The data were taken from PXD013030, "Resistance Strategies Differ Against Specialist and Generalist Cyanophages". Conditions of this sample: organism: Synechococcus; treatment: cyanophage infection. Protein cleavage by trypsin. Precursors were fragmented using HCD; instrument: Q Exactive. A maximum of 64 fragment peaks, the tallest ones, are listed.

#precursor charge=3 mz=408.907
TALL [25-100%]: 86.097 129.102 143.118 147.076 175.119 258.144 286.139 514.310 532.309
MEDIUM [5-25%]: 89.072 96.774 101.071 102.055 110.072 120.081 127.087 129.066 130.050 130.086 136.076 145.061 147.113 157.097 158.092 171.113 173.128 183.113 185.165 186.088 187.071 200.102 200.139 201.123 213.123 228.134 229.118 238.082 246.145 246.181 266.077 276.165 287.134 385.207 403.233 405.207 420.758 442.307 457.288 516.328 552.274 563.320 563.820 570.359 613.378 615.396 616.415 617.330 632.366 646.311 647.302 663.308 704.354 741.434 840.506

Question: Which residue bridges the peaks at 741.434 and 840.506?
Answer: Here the gap is 99.072, a match for valine (V) with its residue mass of 99.068.

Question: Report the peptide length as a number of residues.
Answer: The peptide is 12 residues long.

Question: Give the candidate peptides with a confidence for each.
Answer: VGEVVQVGPGKR
How sure: 0.99

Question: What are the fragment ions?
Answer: imm. Q at 101.071, imm. E at 102.055, a2 at 129.102, b2 at 157.097, y1-NH3 at 158.092, y1 at 175.119, a3 at 258.144, b3 at 286.139, b4 at 385.207, p-NH3+++ at 403.233, y8++ at 420.758, y4 at 457.288, y5 at 514.310, y11++ at 563.320, y11++ isotope at 563.820, y6 at 613.378, y7 at 741.434, y8 at 840.506

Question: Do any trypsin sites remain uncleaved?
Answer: 1 altogether: after K11.

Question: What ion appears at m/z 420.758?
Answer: That peak, m/z 420.758, is y8++: the last 8 residues (VQVGPGKR), charge 2+.